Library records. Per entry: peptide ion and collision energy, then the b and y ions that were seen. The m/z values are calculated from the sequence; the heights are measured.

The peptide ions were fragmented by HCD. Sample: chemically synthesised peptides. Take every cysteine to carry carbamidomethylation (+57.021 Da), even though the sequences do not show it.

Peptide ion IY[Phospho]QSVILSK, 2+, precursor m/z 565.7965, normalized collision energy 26
147.113|1801 (y1)
234.145|6201 (y2)
347.229|4800 (y3)
357.121|10000 (b2)
460.313|4099 (y4)
485.180|3501 (b3)
509.254|100 (y8++)
559.381|1600 (y5)
572.212|1700 (b4)
646.413|5498 (y6)
671.280|2400 (b5)
774.472|9102 (y7)
784.364|2600 (b6)
897.448|700 (b7)
984.480|200 (b8)
1017.502|8198 (y8)

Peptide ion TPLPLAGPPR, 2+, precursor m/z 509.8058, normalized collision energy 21
199.108|2000 (b2)
312.192|6401 (b3)
354.214|4199 (y7++)
369.224|600 (y3)
409.245|300 (b4)
410.756|7300 (y8++)
426.246|1700 (y4)
459.282|2100 (y9++)
497.283|1100 (y5)
522.329|400 (b5)
593.366|700 (b6)
610.367|600 (y6)
650.387|300 (b7)
707.420|10000 (y7)
820.504|1200 (y8)

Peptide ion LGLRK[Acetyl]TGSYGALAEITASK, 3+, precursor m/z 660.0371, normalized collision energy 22
147.113|600 (y1)
171.113|300 (b2)
234.145|600 (y2)
284.197|200 (b3)
305.182|1200 (y3)
384.740|200 (b7++)
406.230|1100 (y4)
416.742|1700 (y8++)
428.256|1000 (b8++)
509.788|2300 (b9++)
519.314|1500 (y5)
538.298|2600 (b10++)
562.303|700 (y11++)
573.817|9800 (b11++)
630.359|7500 (b12++)
634.330|300 (y13++)
648.356|5601 (y6)
665.878|3601 (b13++)
719.393|10000 (y7)
730.399|1899 (b14++)
768.473|300 (b7)
786.941|900 (b15++)
832.477|5498 (y8)
837.465|1500 (b16++)
847.957|200 (y16++)
855.505|1200 (b8)
872.983|300 (b17++)
903.515|1700 (y9)
904.499|800 (y17++)
933.010|700 (y18++)
960.536|5098 (y10)
1018.568|700 (b9)
1075.589|600 (b10)
1123.599|800 (y11)
1146.627|1899 (b11)

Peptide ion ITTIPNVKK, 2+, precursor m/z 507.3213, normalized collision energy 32
147.113|500 (y1)
215.139|2700 (b2)
275.208|700 (y2)
293.190|300 (y5++)
316.187|500 (b3)
349.732|100 (y6++)
374.276|300 (y3)
400.255|200 (y7++)
450.779|900 (y8++)
488.319|200 (y4)
585.372|10000 (y5)
698.456|1300 (y6)
799.504|5200 (y7)
900.551|2900 (y8)